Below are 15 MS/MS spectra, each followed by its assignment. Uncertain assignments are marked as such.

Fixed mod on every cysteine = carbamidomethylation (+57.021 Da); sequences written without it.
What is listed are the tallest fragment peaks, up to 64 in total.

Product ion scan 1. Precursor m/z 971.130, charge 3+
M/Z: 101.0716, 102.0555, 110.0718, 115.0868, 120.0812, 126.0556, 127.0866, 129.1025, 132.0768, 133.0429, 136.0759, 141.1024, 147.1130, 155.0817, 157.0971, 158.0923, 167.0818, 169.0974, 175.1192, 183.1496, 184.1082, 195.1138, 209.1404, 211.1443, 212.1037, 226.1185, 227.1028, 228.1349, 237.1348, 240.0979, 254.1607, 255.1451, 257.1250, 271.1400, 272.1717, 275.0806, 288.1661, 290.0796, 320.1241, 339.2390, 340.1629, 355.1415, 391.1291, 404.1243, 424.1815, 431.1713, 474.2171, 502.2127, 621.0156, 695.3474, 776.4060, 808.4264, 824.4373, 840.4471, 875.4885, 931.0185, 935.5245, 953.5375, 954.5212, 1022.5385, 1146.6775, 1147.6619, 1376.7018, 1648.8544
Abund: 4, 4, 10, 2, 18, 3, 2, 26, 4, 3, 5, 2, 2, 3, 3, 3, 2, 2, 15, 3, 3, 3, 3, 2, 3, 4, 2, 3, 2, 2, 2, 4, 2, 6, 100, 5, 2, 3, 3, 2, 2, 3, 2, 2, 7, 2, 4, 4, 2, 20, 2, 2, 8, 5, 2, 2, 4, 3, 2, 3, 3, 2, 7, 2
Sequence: GVNCETSCVQQPPCFPLKIPPNDPR at M+1 [90%]
Modifications: only the fixed ones
Molecular formula: C124H196N36O39S3
Bond coverage: 8 of 24
Fragment matches:
mz,ion
101.07,imm. Q
102.06,imm. E
120.08,imm. F
129.10,a2+
133.04,imm. C(cam)
157.10,b2+
158.09,y1-NH3+
175.12,y1+
183.15,int PL-CO
184.11,int PN-CO
195.11,int PP
211.14,int PL
212.10,int PN
226.12,int QP
228.13,int VQ
254.16,y2-H2O+
255.15,y2-NH3+
257.13,int QQ
271.14,b3+
272.17,y2+
275.08,int NC
290.08,int CE
339.24,int PLK
355.14,int PPC
391.13,int CET
404.12,int NCE
424.18,int PPND
431.17,b4+
502.21,int PPCF
695.35,y6+
808.43,y7+
824.44,y14++

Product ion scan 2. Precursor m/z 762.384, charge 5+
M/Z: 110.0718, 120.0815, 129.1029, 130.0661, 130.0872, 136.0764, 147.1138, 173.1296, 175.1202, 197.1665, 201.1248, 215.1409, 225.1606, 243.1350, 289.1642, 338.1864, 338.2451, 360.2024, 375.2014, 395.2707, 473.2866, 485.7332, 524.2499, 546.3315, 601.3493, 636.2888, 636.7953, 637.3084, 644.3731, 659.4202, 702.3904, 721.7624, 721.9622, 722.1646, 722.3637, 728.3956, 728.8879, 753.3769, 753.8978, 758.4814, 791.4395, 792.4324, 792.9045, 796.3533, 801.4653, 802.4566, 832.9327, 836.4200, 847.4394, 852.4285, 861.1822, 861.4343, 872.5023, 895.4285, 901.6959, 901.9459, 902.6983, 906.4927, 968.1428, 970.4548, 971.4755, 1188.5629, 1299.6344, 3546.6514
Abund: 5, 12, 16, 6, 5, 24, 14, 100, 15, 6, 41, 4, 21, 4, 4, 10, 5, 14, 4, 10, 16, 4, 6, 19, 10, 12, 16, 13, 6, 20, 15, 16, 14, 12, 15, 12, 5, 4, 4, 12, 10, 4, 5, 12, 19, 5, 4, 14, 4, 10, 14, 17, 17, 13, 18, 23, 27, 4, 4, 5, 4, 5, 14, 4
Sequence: ALCVLAQTVKDSRTVYGGGCSEMLMAHAVTQLANR [90%]
Modifications: only the fixed ones
Molecular formula: C159H267N49O51S4
Bond coverage: 10 of 34
Fragment matches:
mz,ion
110.07,imm. H
136.08,imm. Y
175.12,y1+
289.16,y2+
360.20,y3+
473.29,y4+
601.35,y5+
702.39,y6+
792.90,y14++
801.47,y7+
836.42,y15++
872.50,y8+

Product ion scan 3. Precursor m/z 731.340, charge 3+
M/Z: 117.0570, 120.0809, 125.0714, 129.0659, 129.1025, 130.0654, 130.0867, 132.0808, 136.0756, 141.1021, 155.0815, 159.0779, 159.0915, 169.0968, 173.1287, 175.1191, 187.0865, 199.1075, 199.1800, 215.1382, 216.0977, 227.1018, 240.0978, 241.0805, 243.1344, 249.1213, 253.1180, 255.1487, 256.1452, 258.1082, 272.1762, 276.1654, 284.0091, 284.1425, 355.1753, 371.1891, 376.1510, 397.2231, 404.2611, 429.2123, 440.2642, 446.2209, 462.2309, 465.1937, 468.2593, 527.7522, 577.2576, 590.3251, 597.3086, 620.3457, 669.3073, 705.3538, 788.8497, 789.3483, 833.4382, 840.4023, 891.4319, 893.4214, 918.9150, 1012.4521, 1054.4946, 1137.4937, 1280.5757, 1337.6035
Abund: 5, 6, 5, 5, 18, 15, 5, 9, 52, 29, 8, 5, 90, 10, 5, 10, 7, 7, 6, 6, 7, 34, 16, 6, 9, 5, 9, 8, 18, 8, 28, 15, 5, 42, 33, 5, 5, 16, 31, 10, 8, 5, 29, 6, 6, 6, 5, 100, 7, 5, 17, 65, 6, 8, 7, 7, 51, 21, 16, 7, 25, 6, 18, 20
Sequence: APWIEQEGPEYWDGETRK at M+1 [90%]
Modifications: none
Molecular formula: C99H139N25O32
Bond coverage: 11 of 17
Fragment matches:
mz,ion
129.10,y1-H2O+
130.09,y1-NH3+
136.08,imm. Y
141.10,a2+
155.08,int GP
159.09,imm. W
169.10,b2+
199.11,int PE-CO
215.14,int IE-CO
227.10,int PE
240.10,int EQ-H2O
243.13,int IE
258.11,int EQ
355.18,b3+
371.19,int IEQ
397.22,int PWI
404.26,y3+
429.21,int WIE
440.26,a4+
446.22,y7++
468.26,b4+
527.75,y8++
590.33,y5+
597.31,b5+
669.31,y11++
705.35,y6+
788.85,y13-H2O++
789.35,y13-NH3++
891.43,y7+
893.42,b8-H2O+
918.92,y15++
1054.49,y8+
1280.58,y10+
1337.60,y11+

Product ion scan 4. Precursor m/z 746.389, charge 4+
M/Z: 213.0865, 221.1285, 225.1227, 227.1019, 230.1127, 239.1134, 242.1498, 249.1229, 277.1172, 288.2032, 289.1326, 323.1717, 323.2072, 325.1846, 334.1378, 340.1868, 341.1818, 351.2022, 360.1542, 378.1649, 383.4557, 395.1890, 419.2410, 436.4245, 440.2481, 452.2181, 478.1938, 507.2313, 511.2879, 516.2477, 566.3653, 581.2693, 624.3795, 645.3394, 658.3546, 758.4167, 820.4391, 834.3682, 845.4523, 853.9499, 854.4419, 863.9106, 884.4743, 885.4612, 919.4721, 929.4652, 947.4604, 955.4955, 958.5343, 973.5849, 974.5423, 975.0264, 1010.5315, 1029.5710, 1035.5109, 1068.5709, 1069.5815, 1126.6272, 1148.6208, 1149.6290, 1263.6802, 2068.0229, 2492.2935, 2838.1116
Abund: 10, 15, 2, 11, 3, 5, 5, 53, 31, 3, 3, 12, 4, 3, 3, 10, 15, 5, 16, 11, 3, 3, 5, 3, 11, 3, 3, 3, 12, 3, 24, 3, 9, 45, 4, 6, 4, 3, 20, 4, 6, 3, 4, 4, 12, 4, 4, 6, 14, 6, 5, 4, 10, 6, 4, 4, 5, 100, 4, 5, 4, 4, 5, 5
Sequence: FETFPDKVAIQLNDTHPALSIPELMR [99%]
Modifications: none
Molecular formula: C135H212N34O40S
Bond coverage: 12 of 25
Fragment matches:
mz,ion
213.09,int PD
227.10,int PE
239.11,int TH
242.15,int IQ
249.12,a2+
277.12,b2+
289.13,y2-NH3+
323.17,y5++
340.19,int IPE
341.18,int PDK
360.15,b3-H2O+
378.16,b3+
419.24,y3+
440.25,int PDKV
511.29,int PDKVA
645.34,y5+
758.42,y6+
845.45,y7+
853.95,y15++
958.53,y8+
1029.57,y9+
1035.51,b9+
1126.63,y10+
1263.68,y11+

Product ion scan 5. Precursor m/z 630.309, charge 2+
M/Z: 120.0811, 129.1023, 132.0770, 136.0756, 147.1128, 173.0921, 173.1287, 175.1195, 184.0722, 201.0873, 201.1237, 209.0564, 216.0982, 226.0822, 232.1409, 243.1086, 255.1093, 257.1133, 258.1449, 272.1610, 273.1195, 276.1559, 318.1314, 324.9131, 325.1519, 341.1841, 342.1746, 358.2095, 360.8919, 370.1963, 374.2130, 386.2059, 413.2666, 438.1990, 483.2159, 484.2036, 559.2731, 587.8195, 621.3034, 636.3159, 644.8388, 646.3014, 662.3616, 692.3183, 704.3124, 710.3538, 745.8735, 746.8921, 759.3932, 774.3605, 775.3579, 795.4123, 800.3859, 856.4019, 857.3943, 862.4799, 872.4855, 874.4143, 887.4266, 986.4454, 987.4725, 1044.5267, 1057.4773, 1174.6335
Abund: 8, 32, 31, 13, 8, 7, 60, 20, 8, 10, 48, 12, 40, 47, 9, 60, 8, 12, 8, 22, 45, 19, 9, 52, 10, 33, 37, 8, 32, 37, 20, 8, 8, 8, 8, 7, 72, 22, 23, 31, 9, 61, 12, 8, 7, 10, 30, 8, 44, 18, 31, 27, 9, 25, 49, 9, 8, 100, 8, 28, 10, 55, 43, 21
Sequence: TNGLDLSPADEK [99%]
Modifications: none
Molecular formula: C52H86N14O22
Bond coverage: 8 of 11
Fragment matches:
mz,ion
129.10,y1-H2O+
147.11,y1+
216.10,b2+
255.11,b3-H2O+
258.14,y2-H2O+
273.12,b3+
276.16,y2+
358.21,a4+
386.21,b4+
483.22,b5-H2O+
484.20,b5-NH3+
559.27,y5+
621.30,prec-H2O++
646.30,y6+
759.39,y7+
856.40,y8-H2O+
857.39,y8-NH3+
874.41,y8+
1044.53,y10+

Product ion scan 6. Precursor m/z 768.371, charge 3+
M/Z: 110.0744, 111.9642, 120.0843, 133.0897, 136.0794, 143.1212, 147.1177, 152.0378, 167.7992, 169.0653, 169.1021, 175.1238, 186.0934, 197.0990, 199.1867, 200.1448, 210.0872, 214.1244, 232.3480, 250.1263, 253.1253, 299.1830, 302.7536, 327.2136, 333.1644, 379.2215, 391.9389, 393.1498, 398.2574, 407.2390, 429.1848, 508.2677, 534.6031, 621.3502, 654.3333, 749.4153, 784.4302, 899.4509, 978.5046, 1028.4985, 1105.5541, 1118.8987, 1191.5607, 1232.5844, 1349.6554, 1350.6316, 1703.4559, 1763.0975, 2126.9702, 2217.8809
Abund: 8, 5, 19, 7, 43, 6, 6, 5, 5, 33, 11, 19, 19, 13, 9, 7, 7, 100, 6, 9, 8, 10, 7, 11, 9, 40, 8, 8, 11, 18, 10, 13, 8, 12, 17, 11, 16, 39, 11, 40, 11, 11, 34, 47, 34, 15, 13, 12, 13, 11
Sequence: QAVAKNRGQGTYEDYLEGFR at M+1 [25%]; else QAVAKN[+0.9840]RGQGTYEDYLEGFR [15%]; else QAVAKNRGQ[+0.9840]GTYEDYLEGFR [15%]; else something unlisted [45%]
Fragment matches for the leading candidate: no ion series assigned

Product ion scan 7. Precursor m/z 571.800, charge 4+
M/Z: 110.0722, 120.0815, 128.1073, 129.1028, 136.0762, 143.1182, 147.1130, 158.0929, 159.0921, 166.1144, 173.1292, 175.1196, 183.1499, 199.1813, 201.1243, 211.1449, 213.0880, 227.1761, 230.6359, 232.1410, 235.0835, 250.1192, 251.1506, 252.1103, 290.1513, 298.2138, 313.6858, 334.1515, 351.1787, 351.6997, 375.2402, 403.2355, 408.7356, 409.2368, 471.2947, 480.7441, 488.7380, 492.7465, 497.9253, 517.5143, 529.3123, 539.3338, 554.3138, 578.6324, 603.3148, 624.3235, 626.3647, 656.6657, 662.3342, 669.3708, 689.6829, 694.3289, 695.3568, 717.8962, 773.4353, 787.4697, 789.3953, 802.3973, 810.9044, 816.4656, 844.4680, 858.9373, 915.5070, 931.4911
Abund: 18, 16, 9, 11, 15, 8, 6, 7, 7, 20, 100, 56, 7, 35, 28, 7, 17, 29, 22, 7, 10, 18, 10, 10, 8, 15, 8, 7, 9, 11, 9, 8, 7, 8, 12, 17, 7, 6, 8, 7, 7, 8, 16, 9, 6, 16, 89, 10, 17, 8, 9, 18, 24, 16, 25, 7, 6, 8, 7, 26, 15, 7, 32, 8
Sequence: SIVNHLEFLRDEELEERR [99%]
Modifications: none
Molecular formula: C98H158N30O33
Bond coverage: 11 of 17
Fragment matches:
mz,ion
110.07,imm. H
120.08,imm. F
158.09,y1-NH3+
166.11,y2++
173.13,a2+
175.12,y1+
201.12,b2+
230.64,y3++
351.18,int VNH
351.70,y5++
480.74,y7++
497.93,y11+++
578.63,y13+++
624.32,y14+++
662.33,y15+++
695.36,y16+++
802.40,y12-NH3++
810.90,y12++
858.94,y13-NH3++

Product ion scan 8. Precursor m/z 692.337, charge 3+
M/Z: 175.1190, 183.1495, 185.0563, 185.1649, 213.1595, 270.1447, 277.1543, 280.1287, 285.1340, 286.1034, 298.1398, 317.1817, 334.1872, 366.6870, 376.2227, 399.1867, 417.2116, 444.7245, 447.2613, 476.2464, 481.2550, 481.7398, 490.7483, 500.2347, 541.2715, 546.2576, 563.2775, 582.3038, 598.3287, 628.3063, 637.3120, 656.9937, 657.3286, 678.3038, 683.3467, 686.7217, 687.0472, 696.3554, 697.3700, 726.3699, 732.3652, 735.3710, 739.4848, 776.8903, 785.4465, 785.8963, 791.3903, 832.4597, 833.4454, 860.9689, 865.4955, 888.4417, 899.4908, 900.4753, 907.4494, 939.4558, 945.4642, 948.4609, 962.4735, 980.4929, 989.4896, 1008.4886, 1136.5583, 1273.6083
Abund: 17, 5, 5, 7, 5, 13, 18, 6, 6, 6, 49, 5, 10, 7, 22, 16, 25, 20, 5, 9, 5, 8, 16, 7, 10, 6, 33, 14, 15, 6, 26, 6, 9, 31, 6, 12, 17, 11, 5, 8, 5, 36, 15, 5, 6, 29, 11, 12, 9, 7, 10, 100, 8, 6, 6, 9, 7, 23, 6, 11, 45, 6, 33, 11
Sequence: [+42.0106]-M[+15.9949]SDLTPVHFTPLDSSVDR [90%]
Modifications: acetylation on the N-terminus and oxidation on M1
Molecular formula: C89H139N23O32S
Bond coverage: 11 of 17
Fragment matches:
mz,ion
175.12,y1+
285.13,int HF
334.19,int PVH
444.72,y8++
476.25,y4+
481.26,int PVHF
500.23,int PLDSS
563.28,y5+
582.30,int PVHFT
628.31,y11-H2O++
637.31,y11++
678.30,y6+
726.37,y13-H2O++
735.37,y13++
776.89,y14-H2O++
785.90,y14++
791.39,y7+
888.44,y8+
989.49,y9+
1136.56,y10+
1273.61,y11+

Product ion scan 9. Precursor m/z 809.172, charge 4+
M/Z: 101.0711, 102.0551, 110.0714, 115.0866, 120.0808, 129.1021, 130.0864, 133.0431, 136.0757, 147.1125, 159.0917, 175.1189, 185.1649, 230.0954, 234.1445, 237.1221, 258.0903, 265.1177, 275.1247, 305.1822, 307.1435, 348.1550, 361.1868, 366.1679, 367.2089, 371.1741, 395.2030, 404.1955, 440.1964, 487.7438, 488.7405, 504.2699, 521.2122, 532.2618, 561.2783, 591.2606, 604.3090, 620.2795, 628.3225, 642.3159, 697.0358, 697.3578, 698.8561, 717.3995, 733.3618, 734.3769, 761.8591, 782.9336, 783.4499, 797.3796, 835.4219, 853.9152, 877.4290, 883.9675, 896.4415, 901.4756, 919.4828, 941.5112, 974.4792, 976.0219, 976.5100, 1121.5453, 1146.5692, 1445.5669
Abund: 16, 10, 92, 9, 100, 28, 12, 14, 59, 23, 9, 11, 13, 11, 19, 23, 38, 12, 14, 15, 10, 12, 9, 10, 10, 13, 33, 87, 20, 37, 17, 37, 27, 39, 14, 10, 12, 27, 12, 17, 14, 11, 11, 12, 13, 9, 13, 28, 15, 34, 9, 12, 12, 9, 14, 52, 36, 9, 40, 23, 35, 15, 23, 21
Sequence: SAVHHPPSYVAHLASDFGVRVFQQVAQASK [90%]
Modifications: none
Molecular formula: C146H221N43O41
Bond coverage: 12 of 29
Fragment matches:
mz,ion
101.07,imm. Q
110.07,imm. H
120.08,imm. F
129.10,y1-H2O+
130.09,y1-NH3+
136.08,imm. Y
147.11,y1+
234.14,y2+
275.12,int HH
305.18,y3+
348.16,int PSY
367.21,a4+
395.20,b4+
488.74,b9++
504.27,y5+
532.26,b5+
642.32,b12++
698.86,b13++
734.38,b14++
782.93,y14++
883.97,y16++
901.48,y25+++
919.48,y17++
976.02,y18++
1146.57,b11+
Looks chimeric with: TYTVGCEECTVFPCLSIPCK, charge 3, m/z 807.69; its peaks: b2+ 265.12, y2+ 307.14, b3+ 366.17, y3+ 404.20, y5+ 604.31, y6+ 717.40, y7+ 877.43, y8+ 974.48, y9+ 1121.55

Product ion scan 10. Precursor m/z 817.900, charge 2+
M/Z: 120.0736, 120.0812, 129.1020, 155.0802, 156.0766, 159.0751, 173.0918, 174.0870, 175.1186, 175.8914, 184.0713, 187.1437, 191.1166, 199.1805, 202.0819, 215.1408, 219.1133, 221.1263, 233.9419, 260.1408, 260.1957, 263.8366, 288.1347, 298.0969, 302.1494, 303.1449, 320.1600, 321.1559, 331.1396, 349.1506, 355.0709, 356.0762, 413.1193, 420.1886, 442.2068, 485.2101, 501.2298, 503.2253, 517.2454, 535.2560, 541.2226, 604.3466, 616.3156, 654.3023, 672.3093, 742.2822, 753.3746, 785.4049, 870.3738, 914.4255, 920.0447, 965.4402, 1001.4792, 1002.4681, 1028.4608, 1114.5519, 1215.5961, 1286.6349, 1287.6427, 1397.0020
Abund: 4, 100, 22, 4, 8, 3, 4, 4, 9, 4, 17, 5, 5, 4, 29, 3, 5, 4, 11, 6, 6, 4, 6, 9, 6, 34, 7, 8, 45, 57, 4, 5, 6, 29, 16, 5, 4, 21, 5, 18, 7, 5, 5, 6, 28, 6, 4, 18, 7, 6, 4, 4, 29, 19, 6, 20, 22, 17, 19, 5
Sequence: [+43.0058]-GTFATLSELHCDKL [99%]
Modifications: carbamylation on the N-terminus
Molecular formula: C70H111N19O24S
Bond coverage: 10 of 13
Fragment matches:
mz,ion
120.08,imm. F
155.08,int AT-H2O
173.09,int AT
174.09,a2+
184.07,b2-H2O+
191.12,int FA-CO
202.08,b2+
219.11,int FA
260.20,y2+
298.10,int HC
302.15,int TFA-H2O
320.16,int TFA
321.16,a3+
331.14,b3-H2O+
349.15,b3+
413.12,int HCD
420.19,b4+
501.23,y8++
503.23,b5-H2O+
517.25,y4-H2O+
535.26,y4+
616.32,b6-H2O+
654.30,y5-H2O+
672.31,y5+
785.40,y6+
914.43,y7+
1001.48,y8+
1114.55,y9+
1215.60,y10+
1286.63,y11+
1287.64,y11+ isotope

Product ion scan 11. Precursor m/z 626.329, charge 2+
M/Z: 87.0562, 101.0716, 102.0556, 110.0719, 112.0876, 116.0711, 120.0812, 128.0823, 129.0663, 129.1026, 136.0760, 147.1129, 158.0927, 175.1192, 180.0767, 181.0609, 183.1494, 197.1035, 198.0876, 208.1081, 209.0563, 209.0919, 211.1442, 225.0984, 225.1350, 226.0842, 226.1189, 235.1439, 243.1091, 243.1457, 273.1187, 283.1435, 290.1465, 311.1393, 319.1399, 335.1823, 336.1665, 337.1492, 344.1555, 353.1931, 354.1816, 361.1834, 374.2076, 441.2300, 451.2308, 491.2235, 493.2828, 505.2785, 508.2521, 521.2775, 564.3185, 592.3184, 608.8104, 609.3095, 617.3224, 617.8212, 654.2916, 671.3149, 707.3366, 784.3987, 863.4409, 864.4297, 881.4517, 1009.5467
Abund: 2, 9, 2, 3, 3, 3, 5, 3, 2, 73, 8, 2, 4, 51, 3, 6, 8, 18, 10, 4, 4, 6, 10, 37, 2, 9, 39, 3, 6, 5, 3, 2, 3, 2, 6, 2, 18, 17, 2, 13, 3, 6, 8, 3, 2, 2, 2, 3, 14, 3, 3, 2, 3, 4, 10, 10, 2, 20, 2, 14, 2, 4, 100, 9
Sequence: QNKPLYFADR [99%]
Modifications: none
Molecular formula: C57H86N16O16
Bond coverage: 8 of 9
Fragment matches:
mz,ion
87.06,imm. N
101.07,a1+
112.09,imm. R-NH3
120.08,imm. F
136.08,imm. Y
158.09,y1-NH3+
175.12,y1+
183.15,int PL-CO
211.14,int PL
225.10,b2-H2O+
226.08,b2-NH3+
243.11,b2+
243.15,int NK
273.12,y2-NH3+
283.14,int YF-CO
290.15,y2+
311.14,int YF
344.16,y3-NH3+
353.19,b3-H2O+
354.18,b3-NH3+
361.18,y3+
374.21,int PLY
441.23,y7++
451.23,b4-NH3+
491.22,y4-NH3+
505.28,y8++
508.25,y4+
521.28,int PLYF
564.32,b5-NH3+
617.32,prec-H2O++
617.82,prec-NH3++
654.29,y5-NH3+
671.31,y5+
707.34,int PLYFAD
784.40,y6+
863.44,y7-H2O+
864.43,y7-NH3+
881.45,y7+
1009.55,y8+

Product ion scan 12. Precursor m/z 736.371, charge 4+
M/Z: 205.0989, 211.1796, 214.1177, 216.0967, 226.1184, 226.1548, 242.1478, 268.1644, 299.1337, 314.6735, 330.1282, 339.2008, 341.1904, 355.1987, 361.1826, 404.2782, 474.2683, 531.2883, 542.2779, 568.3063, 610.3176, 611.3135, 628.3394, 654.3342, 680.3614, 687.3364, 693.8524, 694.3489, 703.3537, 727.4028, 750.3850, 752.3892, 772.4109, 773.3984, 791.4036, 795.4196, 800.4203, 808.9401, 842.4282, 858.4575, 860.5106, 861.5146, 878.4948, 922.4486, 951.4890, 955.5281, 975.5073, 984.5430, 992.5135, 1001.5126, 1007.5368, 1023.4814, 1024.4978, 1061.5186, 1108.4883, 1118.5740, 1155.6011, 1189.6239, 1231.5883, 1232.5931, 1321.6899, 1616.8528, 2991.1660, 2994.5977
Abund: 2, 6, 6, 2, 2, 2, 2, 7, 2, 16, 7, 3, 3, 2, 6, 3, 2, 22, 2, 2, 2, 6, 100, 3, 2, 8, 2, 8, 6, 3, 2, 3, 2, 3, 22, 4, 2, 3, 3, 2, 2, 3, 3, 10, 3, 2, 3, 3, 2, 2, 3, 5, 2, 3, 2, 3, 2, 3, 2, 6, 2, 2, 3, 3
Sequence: DVDIRKDLYANTVLSGGTTMYPGIADR at M+1 [90%]
Modifications: none
Molecular formula: C127H205N35O43S
Bond coverage: 15 of 26
Fragment matches:
mz,ion
216.10,int NT
242.15,int GIA
268.16,int PGI
314.67,y6++
330.13,b3+
339.20,int PGIA
355.20,b6-H2O++
361.18,y3+
474.27,y4+
531.29,y5+
611.31,y6-NH3+
628.34,y6+
693.85,b12-H2O++
694.35,b12-NH3++
727.40,b6+
752.39,b13++
773.40,y7-H2O+
791.40,y7+
800.42,b14-NH3++
808.94,b14++
842.43,b7+
922.45,y8+
951.49,b18-NH3++
955.53,b8+
1001.51,b19-H2O++
1023.48,y9+
1118.57,b9+
1189.62,b10+
1616.85,b14+

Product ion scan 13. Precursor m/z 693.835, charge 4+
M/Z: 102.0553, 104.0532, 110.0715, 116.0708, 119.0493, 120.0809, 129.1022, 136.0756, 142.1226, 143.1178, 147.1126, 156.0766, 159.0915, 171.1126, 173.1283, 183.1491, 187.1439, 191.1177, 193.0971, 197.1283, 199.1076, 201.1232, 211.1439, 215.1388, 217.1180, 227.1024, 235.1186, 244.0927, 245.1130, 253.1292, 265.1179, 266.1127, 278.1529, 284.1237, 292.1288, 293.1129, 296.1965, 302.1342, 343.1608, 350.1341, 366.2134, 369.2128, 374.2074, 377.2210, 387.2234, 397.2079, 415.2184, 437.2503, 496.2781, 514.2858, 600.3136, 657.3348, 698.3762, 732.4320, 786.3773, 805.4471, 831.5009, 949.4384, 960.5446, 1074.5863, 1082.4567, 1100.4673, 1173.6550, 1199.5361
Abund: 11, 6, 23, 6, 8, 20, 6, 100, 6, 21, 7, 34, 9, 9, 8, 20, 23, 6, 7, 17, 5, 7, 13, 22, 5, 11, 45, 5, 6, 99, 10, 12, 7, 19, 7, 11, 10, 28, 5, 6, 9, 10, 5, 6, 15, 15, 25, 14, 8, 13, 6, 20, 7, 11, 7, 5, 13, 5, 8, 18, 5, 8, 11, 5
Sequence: [+42.0106]-TTGIVMDSGDGVTHTVPIYEGYALPH [90%]
Modifications: acetylation on the N-terminus
Molecular formula: C123H186N30O41S
Bond coverage: 12 of 25
Fragment matches:
mz,ion
102.06,imm. E
104.05,imm. M
110.07,imm. H
116.07,a1+
136.08,imm. Y
143.12,int GI-CO
156.08,y1+
171.11,int GI
173.13,int VT-CO
183.15,int PI-CO
197.13,int VP
201.12,int VT
211.14,int PI
217.12,a2+
227.10,b2-H2O+
235.12,y2-H2O+
245.11,b2+
253.13,y2+
265.12,int YE-CO
284.12,b3-H2O+
292.13,int GYA
293.11,int YE
302.13,b3+
350.13,int YEG
366.21,y3+
374.21,int PIY
387.22,a4+
397.21,b4-H2O+
415.22,b4+
437.25,y4+
496.28,b5-H2O+
514.29,b5+
600.31,y5+
657.33,y6+
786.38,y7+
949.44,y8+

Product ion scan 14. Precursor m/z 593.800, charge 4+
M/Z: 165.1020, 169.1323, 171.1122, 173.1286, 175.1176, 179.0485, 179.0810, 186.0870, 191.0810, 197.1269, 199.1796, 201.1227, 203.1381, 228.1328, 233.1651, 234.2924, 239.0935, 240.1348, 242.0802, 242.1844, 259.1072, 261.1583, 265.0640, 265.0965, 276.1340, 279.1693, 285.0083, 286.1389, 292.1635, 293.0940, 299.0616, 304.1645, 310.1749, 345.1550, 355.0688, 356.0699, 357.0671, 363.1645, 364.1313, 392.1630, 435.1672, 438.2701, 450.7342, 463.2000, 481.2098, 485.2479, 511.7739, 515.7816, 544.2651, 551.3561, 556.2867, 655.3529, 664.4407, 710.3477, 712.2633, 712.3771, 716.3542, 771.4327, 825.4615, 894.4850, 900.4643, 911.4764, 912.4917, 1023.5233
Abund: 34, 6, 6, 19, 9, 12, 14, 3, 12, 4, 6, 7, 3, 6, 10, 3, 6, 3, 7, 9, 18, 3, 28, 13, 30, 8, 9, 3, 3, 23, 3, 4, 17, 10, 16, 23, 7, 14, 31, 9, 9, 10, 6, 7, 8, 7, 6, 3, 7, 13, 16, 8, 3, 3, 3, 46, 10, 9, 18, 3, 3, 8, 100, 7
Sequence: QIWDTAGQERFQSLGVAFYR [90%]
Modifications: none
Molecular formula: C108H158N30O31
Bond coverage: 7 of 19
Fragment matches:
mz,ion
175.12,y1+
228.13,int GVA
345.16,int FQS-H2O
363.16,int FQS
485.25,y3+
511.77,y9-H2O++
556.29,y4+
655.35,y5+
712.38,y6+
825.46,y7+
894.49,y8-H2O+
912.49,y8+
1023.52,y9-NH3+

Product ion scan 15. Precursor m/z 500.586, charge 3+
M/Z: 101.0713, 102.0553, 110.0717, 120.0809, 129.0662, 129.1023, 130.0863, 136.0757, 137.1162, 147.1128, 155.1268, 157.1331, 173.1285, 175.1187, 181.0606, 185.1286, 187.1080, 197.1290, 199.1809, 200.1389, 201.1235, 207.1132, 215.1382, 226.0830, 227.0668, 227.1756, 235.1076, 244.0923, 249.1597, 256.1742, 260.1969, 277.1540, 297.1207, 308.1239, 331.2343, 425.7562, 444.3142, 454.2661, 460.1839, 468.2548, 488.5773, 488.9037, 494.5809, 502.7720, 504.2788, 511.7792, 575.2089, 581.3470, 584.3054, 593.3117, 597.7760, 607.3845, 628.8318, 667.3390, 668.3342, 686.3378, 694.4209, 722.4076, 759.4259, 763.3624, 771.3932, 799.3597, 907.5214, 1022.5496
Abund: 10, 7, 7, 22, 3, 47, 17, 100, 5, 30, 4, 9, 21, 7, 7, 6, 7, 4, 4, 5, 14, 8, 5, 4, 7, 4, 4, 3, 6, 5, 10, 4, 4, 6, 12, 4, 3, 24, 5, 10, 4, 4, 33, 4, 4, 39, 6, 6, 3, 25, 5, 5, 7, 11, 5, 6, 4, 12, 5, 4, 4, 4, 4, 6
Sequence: QDAYDGKDYIALK [99%]
Modifications: none
Molecular formula: C67H102N16O23
Bond coverage: 12 of 12
Fragment matches:
mz,ion
101.07,a1+
129.10,y1-H2O+
130.09,y1-NH3+
136.08,imm. Y
147.11,y1+
157.13,int IA-CO
185.13,int IA
207.11,int AY-CO
226.08,b2-H2O+
227.07,b2-NH3+
235.11,int AY
244.09,b2+
249.16,int YI-CO
260.20,y2+
277.15,int YI
297.12,b3-H2O+
331.23,y3+
425.76,y7++
444.31,y4+
454.27,y8++
460.18,b4-H2O+
494.58,prec-H2O+++
502.77,y9-H2O++
511.78,y9++
575.21,b5-H2O+
584.31,y10-H2O++
593.31,y10++
607.38,y5+
628.83,y11++
686.34,y12++
722.41,y6+
907.52,y8+
1022.55,y9+

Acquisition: The sample was prepared from Homo sapiens. Fragmentation type: HCD.